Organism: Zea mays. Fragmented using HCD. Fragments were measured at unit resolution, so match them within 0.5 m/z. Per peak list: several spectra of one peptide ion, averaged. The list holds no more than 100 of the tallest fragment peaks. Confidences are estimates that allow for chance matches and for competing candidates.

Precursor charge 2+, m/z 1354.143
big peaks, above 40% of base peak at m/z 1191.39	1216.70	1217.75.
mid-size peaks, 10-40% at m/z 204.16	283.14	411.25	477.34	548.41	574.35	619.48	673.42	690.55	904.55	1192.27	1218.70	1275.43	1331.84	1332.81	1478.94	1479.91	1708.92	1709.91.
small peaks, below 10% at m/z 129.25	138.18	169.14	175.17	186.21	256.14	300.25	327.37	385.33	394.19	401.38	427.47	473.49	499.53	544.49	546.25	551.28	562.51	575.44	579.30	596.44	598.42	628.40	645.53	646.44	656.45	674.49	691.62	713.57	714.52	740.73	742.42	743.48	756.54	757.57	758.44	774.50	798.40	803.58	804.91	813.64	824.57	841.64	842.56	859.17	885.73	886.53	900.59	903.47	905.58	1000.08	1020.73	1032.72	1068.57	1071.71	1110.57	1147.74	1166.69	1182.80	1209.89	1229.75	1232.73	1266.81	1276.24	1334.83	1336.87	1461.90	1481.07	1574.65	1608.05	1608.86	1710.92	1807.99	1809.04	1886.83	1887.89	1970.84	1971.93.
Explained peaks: {"y1 +R": 175.17, "y4 +C(cam)AA": 477.34, "y5 +A": 548.41, "y6 +A": 619.48, "y7 +A": 690.55, "y8 +L": 803.58, "y9 +T": 904.55, "y10 +Q": 1032.72, "y12 +PS": 1216.70, "y13 +D": 1331.84, "y14 +F": 1478.94, "y15 +E": 1608.05, "y16 +T": 1708.92, "y17 +V": 1807.99, "y22^2+": 1191.39, "y24^2+ +PA": 1275.43, "b3 +SAP": 256.14, "b4 +A": 327.37, "b9": 900.59, "b12 +VTE": 1229.75, "y3-17": 300.25, "y7-17": 673.42, "y14-17": 1461.90, "y7-17 isotope": 674.49, "y7 isotope": 691.62, "y9 isotope": 905.58, "y12 isotope": 1217.75, "y13 isotope": 1332.81, "y14 isotope": 1479.91, "y15 isotope": 1608.86, "y16 isotope": 1709.91, "y17 isotope": 1809.04}
Match: SAPAPGQQYVTEFDPSQTLAAAC(cam)AAR
How sure: 0.99
Chemical formula: C116H179N33O40S
Calculated mass: 2706.2708 Da
Intensity explained: 56%